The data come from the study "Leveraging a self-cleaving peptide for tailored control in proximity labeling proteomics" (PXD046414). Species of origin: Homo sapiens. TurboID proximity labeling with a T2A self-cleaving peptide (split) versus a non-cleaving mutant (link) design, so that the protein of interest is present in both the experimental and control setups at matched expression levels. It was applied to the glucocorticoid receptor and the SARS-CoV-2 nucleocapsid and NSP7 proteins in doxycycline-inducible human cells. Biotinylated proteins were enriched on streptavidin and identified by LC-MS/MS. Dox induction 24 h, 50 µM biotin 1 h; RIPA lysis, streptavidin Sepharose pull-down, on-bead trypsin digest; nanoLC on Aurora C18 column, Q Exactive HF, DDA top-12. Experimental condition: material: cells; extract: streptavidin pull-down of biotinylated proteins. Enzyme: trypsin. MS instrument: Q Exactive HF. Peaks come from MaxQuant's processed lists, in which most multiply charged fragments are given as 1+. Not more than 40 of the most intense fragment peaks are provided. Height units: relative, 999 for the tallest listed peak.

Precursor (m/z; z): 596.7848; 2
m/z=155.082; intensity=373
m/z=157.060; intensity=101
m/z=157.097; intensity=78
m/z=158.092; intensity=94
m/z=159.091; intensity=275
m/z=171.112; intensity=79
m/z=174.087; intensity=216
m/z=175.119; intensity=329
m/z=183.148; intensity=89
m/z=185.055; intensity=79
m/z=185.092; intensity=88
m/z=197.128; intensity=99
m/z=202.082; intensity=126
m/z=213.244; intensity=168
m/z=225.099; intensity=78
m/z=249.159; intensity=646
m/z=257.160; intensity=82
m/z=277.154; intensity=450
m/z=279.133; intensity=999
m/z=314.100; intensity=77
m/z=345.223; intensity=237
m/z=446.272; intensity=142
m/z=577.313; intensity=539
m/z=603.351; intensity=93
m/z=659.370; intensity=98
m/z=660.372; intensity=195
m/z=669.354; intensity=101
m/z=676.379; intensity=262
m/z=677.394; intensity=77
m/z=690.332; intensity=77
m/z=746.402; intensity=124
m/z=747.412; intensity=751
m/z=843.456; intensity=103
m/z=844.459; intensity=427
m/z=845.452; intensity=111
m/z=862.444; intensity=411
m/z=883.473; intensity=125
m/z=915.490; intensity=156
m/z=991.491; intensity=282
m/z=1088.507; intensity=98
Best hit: NSEDAVMTAVR, 0.99
Formula: C47H81N15O19S; Calculated monoisotopic mass: 1191.5554 Da; Precursor mass error: -0.3 ppm; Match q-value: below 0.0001; Taxon: Homo sapiens; Residues whose order the peaks leave open: N1-S2, A9-V10
Peaks accounted for:
- y7+, 747.412
- y5+, 577.313
- y8+, 862.444
- y1+, 175.119
- y9+, 991.491
- y6+, 676.379
- y3+, 345.223
- a2+, 174.087
- y4+, 446.272
- b2+, 202.082
- y1-NH3+, 158.092
- y2-NH3+, 257.160
- internal AV, 171.112
- b2-NH3+, 185.055
- b3-NH3+, 314.100